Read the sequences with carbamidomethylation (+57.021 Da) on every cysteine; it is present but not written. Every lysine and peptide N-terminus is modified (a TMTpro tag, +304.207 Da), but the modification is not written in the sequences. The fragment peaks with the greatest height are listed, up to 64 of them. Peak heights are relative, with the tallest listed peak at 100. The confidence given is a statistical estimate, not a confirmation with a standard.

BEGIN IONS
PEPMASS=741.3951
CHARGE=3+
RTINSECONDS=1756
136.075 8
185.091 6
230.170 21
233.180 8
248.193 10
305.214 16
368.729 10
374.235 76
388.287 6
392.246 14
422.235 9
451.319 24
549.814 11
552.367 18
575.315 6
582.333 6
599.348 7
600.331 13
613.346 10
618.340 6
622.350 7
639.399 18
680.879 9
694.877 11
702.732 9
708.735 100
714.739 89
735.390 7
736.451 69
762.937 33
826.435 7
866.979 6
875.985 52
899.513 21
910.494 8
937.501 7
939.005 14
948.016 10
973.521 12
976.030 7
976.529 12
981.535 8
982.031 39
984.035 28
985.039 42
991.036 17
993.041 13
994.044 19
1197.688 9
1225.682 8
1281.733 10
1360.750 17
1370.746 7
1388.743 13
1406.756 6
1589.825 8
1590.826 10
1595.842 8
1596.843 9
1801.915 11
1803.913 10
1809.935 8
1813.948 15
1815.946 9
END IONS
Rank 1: S[+79.9663]PESRPSVVYPSTK
Confidence: likely
Also possible: SPES[+79.9663]RPSVVYPSTK (unlikely)
The site of the modification is ambiguous.
Marked peaks for the first candidate:
- y1, 451.319
- y2, 552.367
- y3, 639.399
- y4, 736.451
- y4^2, 368.729
- y5, 899.513
- y9, 1281.733
- y11^2, 762.937
- y13^2, 875.985
- y13-18^2, 866.979
- b3-98, 600.331
- b5-98^2, 422.235
- b9-98, 1225.682
- b9-98^2, 613.346
- b10-98, 1388.743
- b10-98^2, 694.877
- prec-98^3, 708.735
- prec-18^3, 735.390
- imm Y, 136.075
- whole tag, 305.214

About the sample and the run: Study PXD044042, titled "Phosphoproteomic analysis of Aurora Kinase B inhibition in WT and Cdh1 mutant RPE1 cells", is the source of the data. Organism: Homo sapiens. Experimental condition: strain: RPE1; material: cells; tmt mix: wild type and Cdh1 mutant, barasertib and untreated. The digesting enzyme was trypsin. MS/MS on Orbitrap Eclipse, fragmentation by HCD.